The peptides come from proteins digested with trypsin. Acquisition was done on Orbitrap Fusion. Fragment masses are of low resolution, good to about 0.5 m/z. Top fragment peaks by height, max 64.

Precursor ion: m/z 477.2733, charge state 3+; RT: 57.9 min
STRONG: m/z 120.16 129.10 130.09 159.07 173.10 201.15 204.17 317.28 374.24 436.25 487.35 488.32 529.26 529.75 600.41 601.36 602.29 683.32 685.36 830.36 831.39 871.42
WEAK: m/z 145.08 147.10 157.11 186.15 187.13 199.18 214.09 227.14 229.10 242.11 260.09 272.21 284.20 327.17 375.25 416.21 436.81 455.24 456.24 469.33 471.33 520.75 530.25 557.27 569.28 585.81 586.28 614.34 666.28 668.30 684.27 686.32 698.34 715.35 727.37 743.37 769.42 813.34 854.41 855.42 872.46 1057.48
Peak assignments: 487.35: y5, 374.24: y4, 204.17: y2, 683.32: b6, 120.16: F immonium, 600.41: y6, 830.36: b7, 201.15: a2, 529.26: b9²⁺, 129.10: y1-H2O, 159.07: y3²⁺, 488.32: y5 M+1, 436.25: b4-H2O, 317.28: y3, 831.39: b7 M+1, 684.27: b6 M+1, 147.10: y1, 375.25: y4 M+1, 186.15: y2-H2O, 557.27: b10²⁺, 229.10: b2, 614.34: b11²⁺, 469.33: y5-H2O, 471.33: prec-H2O³⁺, 569.28: b5
Candidates, best first:
* DIKPDNFLIGLGK	firm, 99%
Formula: C66H108N16O19 | Share of listed intensity explained: 62% | Bonds covered: 9 of 12 | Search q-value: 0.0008 | Measured neutral mass: 1428.798 Da | Residues whose order the peaks leave open: D1-I2, K3-D5